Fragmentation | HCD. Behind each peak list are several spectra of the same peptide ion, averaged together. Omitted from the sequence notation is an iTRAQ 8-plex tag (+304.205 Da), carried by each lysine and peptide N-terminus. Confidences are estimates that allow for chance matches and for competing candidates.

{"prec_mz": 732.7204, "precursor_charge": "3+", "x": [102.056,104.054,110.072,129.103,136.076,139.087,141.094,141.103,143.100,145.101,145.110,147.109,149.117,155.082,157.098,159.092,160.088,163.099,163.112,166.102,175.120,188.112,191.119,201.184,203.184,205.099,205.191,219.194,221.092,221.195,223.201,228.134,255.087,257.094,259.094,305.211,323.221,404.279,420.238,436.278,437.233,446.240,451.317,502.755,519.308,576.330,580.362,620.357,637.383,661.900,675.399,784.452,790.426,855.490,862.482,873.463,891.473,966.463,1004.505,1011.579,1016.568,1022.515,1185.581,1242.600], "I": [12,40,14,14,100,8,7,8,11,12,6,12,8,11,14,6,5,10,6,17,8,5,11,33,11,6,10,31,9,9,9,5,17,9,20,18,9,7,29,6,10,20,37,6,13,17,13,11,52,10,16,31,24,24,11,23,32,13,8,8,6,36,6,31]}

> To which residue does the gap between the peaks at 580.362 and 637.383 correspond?
For a gap of 57.021, the match is glycine (G), with residue mass 57.021.

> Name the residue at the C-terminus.
K, lysine.

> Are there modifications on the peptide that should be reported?
No modifications to list.

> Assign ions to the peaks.
y1 (451.317); y2 (580.362); y3 (637.383); y4 (784.452); y5 (855.490); y7 (1011.579); b1 (420.238); b2 (519.308); b3 (576.330); b4 (675.399); b5 (790.426); b6 (891.473); b7 (1022.515); b8 (1185.581); b9 (1242.600); y3-NH3 (620.357); b6-H2O (873.463); b7-H2O (1004.505); int VG-CO (129.103); int VG (157.098); int FG (205.099); int YG (221.092); int GVA (228.134); immonium E (102.056); immonium M (104.054); immonium Y (136.076); whole tag (305.211)

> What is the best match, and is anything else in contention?
1. DVGVDTMYGVAFGEK, probability 99%